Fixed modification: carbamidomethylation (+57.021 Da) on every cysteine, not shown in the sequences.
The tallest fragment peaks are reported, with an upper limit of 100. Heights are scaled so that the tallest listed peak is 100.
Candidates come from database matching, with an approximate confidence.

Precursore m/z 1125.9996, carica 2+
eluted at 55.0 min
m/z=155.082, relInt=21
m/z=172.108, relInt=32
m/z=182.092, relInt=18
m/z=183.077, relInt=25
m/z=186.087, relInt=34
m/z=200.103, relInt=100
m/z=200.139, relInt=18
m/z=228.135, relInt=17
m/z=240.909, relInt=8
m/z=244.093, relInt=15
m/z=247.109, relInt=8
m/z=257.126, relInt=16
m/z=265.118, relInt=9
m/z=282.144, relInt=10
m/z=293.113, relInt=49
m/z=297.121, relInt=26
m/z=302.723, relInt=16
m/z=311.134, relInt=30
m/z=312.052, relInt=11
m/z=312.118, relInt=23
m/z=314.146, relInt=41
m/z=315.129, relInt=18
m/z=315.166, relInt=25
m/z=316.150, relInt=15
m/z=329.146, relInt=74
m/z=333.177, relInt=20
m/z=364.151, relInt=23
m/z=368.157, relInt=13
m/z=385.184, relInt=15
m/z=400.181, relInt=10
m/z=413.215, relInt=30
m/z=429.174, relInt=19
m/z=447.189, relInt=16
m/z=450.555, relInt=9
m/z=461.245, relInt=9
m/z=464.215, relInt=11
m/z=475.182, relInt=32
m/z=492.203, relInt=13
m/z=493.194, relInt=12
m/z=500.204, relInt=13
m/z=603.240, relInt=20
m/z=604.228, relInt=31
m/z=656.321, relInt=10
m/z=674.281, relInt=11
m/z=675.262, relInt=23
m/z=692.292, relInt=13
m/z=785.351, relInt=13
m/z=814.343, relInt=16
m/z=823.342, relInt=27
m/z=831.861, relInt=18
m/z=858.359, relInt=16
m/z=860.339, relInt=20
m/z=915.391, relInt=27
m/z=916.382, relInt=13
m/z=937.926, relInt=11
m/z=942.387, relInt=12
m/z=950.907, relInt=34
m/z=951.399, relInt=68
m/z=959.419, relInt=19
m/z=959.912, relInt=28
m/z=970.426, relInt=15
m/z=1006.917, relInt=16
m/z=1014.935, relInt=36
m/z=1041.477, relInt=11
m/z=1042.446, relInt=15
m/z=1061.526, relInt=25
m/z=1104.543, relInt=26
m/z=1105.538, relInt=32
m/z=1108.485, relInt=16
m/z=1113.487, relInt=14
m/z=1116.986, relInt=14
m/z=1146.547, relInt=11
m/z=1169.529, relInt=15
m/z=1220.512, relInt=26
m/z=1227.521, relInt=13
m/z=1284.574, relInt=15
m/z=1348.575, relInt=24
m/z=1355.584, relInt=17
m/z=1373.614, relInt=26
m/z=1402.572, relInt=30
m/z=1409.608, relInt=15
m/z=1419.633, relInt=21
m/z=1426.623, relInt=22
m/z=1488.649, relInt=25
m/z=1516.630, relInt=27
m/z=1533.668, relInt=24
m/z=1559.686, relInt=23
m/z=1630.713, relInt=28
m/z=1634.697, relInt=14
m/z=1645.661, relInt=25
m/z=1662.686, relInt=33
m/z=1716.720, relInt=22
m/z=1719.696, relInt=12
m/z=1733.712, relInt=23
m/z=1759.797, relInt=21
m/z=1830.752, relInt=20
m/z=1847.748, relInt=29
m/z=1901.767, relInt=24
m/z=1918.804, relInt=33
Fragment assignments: y3 +QVS = 333.177, y13 = 1373.614, y14 +D = 1488.649, y15 +A = 1559.686, y16 +A = 1630.713, y17 +E = 1759.797, b2 +QA = 200.103, b3 +E = 329.146, b4 +Y = 492.203, b6 +EA = 692.292, b11 = 1220.512, b12 +Q = 1348.575, b13 +A = 1419.633, b14 +N = 1533.668, b15 +E = 1662.686, b15++ = 831.861, b16 +A = 1733.712, b17 +N = 1847.748, b18 +A = 1918.804, b18++ = 959.912, y3-H2O = 315.166, y3-NH3 = 316.150, y12-H2O = 1284.574, b2-H2O = 182.092, b2-NH3 = 183.077, b3-H2O = 311.134, b3-NH3 = 312.118, b4-NH3 = 475.182, b5-H2O = 603.240, b5-NH3 = 604.228, b6-H2O = 674.281, b6-NH3 = 675.262, b8-H2O = 860.339, b13-NH3 = 1402.572, b14-NH3 = 1516.630, b15-NH3 = 1645.661, b15-NH3++ = 823.342, b16-NH3 = 1716.720, b16-H2O++ = 858.359, b17-NH3 = 1830.752, b17-H2O++ = 915.391, b18-NH3 = 1901.767, b18-H2O++ = 950.907, b18-NH3++ = 951.399, b19-H2O++ = 1014.935, a2 = 172.108, a4 = 464.215, a15 = 1634.697, precursor-H2O++ = 1116.986, internal AN = 186.087, internal QV-CO = 200.139, internal QV = 228.135, internal DQ = 244.093, internal ANA = 257.126, internal EY-CO = 265.118, internal EY = 293.113, internal QAN = 314.146, internal DQA = 315.129, internal AEY = 364.151, internal ANAQ = 385.184, internal NAQV = 413.215, internal DQAN = 429.174, internal AEYE = 493.194
Candidate: QAEYEAADARDQANEANAQVS
Posterior probability: 99%
Modifications: none
Monoisotopic mass: 2249.9785 Da
Share of listed intensity explained: 75%
Backbone bonds with an ion: 15 of 20
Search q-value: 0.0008
Protein: Myosin-4 (unc-54, P02566)
Location: 1710-1730
Taxon: Caenorhabditis elegans
Measured neutral mass: 2249.985 Da
Residues whose order the peaks leave open: Q1-A2, A9-D11, Q19-S21

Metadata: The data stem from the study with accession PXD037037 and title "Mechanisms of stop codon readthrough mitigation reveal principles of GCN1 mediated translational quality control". Species listed for the study: Caenorhabditis elegans and Homo sapiens. The protein sample was treated with trypsin for digestion. Measured on Q Exactive HF (HCD).